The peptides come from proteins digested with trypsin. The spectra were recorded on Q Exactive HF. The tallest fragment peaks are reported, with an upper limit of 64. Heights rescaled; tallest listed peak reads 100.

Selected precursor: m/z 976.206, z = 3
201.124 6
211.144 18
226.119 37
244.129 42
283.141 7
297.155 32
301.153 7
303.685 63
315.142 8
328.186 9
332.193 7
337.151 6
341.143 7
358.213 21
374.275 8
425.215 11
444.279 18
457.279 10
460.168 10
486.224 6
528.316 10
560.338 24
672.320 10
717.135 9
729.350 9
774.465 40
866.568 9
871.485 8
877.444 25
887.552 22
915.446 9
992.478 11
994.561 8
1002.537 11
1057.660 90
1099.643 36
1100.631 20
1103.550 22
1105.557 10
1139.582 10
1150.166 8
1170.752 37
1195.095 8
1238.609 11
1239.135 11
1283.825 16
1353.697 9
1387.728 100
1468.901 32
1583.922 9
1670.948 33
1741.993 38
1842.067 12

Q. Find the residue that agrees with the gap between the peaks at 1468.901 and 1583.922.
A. Between the peaks lies a gap of 115.021, matching aspartate (D), for which the residue mass is 115.027.

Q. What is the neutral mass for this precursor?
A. By the relation M = (m/z − 1.00728) × 3, M is 2925.596 Da.

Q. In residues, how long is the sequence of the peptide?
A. It has 29 residues.

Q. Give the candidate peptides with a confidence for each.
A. {"AATAQGQTPIFVASDGQLLGLITIADKVK": "90%"}

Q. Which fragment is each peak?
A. [(1057.660, "y10"), (244.129, "b3"), (774.465, "y7"), (1741.993, "y17"), (1170.752, "y11"), (226.119, "b3-H2O"), (1099.643, "y21^2"), (1670.948, "y16"), (297.155, "b4-H2O"), (1468.901, "y14"), (560.338, "y5"), (887.552, "y8"), (358.213, "PIF internal"), (444.279, "y8^2"), (211.144, "PI internal"), (1283.825, "y12"), (425.215, "b5-H2O"), (457.279, "PIFV internal"), (528.316, "PIFVA internal"), (1583.922, "y15"), (729.350, "b8"), (1150.166, "y22^2"), (374.275, "y3"), (994.561, "y19^2")]
Probably co-isolated: VSDEQLWQVLDIAQASDFVNQKPGKLDAQVEAFGR [z=4] - b6 672.320, y8 877.444, y9 992.478, y10 1105.557, y13 1387.728